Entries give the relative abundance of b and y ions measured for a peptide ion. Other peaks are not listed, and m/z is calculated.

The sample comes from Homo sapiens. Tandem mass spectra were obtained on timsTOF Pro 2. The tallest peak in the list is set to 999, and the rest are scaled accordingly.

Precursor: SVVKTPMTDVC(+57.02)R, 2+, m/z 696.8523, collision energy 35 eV
286.176 267 b3
414.271 709 b4
434.218 999 y3
515.319 302 b5
612.372 314 b6
650.293 290 y5
878.386 999 y7
979.434 139 y8
1107.529 627 y9

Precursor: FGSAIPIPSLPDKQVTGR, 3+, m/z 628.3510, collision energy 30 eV
476.250 150 b5
599.333 637 y11 2+
655.875 624 y12 2+
688.410 125 y6
704.401 337 y13 2+
868.489 999 y17 2+
900.490 350 y8

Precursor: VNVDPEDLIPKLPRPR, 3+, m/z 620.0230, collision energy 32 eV
214.119 214 b2
313.187 378 b3
428.214 243 b4
432.282 450 y7 2+
488.824 500 y8 2+
525.267 228 b5
525.326 150 y4
545.366 528 y9 2+
602.880 171 y10 2+
638.410 257 y5
715.898 157 b13 2+
715.928 999 y12 2+
766.505 193 y6
773.441 314 y13 2+
822.975 157 y14 2+
863.557 849 y7
879.997 250 y15 2+
976.641 86 y8

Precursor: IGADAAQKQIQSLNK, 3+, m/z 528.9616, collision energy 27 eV
261.156 605 y2
374.240 155 y3
428.214 999 b5
461.272 591 y4
543.817 689 y9 2+
579.336 338 y10 2+
614.854 900 y11 2+
702.414 324 y6
707.886 957 y13 2+
736.397 492 y14 2+
755.405 197 b8
883.463 183 b9
958.568 141 y8
1086.627 141 y9

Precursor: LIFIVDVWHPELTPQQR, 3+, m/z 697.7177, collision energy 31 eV
227.175 455 b2
374.244 70 b3
484.762 166 y8 2+
487.328 192 b4
528.289 77 y4
553.291 301 y9 2+
629.337 83 y5
646.331 263 y10 2+
695.865 269 y11 2+
701.423 147 b6
753.378 314 y12 2+
802.913 512 y13 2+
859.455 320 y14 2+
871.463 70 y7
932.989 999 y15 2+
968.516 487 y8
1105.575 64 y9
1291.654 160 y10
1390.723 147 y11

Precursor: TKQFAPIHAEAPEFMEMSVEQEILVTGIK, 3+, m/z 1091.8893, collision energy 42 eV
418.266 999 y4
723.897 906 y13 2+
923.510 500 b8
1073.011 703 b19 2+
1129.646 444 y10
1228.715 222 y11
1266.083 407 b22 2+
1315.747 777 y12
1446.787 444 y13

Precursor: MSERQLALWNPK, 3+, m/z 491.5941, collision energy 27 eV
244.166 918 y2
358.208 999 y3
373.187 419 b6 2+
504.223 135 b4
544.288 149 y4
563.330 526 y9 2+
627.851 607 y10 2+
632.282 135 b5
657.372 310 y5
671.367 648 y11 2+
728.409 567 y6
816.403 513 b7
1115.567 324 b9

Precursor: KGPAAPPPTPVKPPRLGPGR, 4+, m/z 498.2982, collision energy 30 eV
250.153 108 y5 2+
261.655 342 b6 2+
329.193 621 y3
354.214 630 b4
425.251 441 b5
425.256 999 y8 2+
489.304 360 y9 2+
522.303 198 b6
538.838 252 y10 2+
587.364 981 y11 2+
637.888 486 y12 2+
686.415 99 y13 2+
849.505 324 y8
977.600 288 y9
1076.669 396 y10
1173.721 216 y11

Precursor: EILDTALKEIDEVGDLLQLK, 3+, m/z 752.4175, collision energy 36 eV
243.134 679 b2
388.255 382 y3
443.274 592 y8 2+
501.340 592 y4
563.821 456 b10 2+
572.293 419 b5
614.424 999 y5
686.372 247 y12 2+
729.451 617 y6
756.414 271 b7
786.472 604 y7
806.961 296 y14 2+
884.509 481 b8
885.540 308 y8
893.004 493 y16 2+
950.517 493 y17 2+
1007.059 321 y18 2+
1013.551 136 b9
1014.583 518 y9
1129.610 296 y10
1241.662 542 b11
1242.694 592 y11
1371.737 259 y12